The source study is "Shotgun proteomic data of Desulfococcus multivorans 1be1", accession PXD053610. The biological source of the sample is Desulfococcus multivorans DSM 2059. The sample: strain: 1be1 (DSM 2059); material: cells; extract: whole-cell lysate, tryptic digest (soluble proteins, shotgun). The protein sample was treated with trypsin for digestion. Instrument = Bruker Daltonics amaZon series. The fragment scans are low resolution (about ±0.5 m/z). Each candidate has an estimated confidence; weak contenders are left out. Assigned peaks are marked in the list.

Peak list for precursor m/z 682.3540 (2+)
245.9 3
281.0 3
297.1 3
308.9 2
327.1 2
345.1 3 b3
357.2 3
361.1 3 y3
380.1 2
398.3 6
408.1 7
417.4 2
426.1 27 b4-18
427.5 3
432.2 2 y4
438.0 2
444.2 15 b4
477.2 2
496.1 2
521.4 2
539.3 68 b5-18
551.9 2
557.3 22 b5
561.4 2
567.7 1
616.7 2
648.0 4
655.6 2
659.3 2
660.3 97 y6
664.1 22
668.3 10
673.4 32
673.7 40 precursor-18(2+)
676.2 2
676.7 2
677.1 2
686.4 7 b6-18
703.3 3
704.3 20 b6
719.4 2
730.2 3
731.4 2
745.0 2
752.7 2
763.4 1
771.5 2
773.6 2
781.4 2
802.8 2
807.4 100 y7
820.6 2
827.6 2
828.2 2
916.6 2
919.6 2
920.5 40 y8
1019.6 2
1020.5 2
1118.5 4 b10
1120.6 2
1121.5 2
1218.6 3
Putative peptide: ENTVLFPMADAR (confident, 99%)
Molecular formula: C59H94N16O19S; Monoisotopic mass: 1362.6602 Da; Error: +24.4 ppm; Explained intensity: 73%; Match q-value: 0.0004; Source protein: Hemerythrin HHE cation binding domain protein (dsmv_1931, S7TX48); Taxon: Desulfococcus multivorans; Order not shown by the fragments: E1-T3, P7-M8, A11-R12